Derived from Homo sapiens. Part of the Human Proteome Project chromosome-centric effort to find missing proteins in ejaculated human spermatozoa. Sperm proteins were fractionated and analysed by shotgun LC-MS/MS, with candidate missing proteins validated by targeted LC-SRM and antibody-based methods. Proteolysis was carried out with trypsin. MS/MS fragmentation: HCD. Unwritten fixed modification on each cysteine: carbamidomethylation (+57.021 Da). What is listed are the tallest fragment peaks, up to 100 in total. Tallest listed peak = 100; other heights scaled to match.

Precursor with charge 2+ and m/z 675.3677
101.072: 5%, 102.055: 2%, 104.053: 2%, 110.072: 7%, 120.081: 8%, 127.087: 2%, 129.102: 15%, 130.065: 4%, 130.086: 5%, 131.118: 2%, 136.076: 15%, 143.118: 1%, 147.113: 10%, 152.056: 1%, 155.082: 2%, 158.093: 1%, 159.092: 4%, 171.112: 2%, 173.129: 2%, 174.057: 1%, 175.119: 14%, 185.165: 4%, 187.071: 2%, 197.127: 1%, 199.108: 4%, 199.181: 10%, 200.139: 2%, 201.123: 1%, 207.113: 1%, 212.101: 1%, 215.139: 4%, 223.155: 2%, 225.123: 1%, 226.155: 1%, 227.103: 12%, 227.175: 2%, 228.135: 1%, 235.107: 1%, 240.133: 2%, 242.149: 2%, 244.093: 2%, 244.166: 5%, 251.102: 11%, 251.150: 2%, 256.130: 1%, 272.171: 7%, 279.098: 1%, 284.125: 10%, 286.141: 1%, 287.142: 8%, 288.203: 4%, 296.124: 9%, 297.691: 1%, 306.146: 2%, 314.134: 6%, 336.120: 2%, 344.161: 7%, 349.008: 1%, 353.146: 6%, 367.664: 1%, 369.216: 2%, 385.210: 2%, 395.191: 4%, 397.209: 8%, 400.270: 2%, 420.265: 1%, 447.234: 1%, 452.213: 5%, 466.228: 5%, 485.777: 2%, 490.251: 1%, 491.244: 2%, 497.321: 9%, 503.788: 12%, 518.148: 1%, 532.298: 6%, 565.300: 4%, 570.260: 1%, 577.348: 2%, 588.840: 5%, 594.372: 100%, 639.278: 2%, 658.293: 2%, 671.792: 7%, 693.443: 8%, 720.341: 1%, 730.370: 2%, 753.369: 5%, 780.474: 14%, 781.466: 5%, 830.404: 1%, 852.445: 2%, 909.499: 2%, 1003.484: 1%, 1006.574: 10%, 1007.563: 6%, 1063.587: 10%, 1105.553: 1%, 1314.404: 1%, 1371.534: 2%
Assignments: 175.119 y1, 400.270 y3, 497.321 y4, 594.372 y5, 693.443 y6, 780.474 y7, 1006.574 y9, 503.788 y9^2, 1063.587 y10, 532.298 y10^2, 588.840 y11^2, 174.057 b1, 287.142 b2, 344.161 b3, 570.260 b5, 158.093 y1-NH3, 577.348 y5-NH3, 639.278 b6-H2O, 127.087 GP-CO internal, 143.118 LG-CO internal, 155.082 GP internal, 171.112 LG internal, 197.127 VP internal, 199.108 PE-CO internal, 226.155 PK internal, 227.103 PE internal, 284.125 GPE internal, 296.124 PES-H2O internal, 314.134 PES internal, 397.209 LGPE internal, 102.055 E immonium, 104.053 M immonium
Best hit: [Acetyl]-MLGPESVPPPKR
Posterior probability: 0.99
Mods: acetylation on the N-terminus | Bonds covered: 9 of 11 | Source protein: MYG1 exonuclease (MYG1, Q9HB07) | Protein positions: 25-36 | Taxon: Homo sapiens | Measured neutral mass: 1348.721 Da | Stretches of unproven order: P4-E5, P10-K11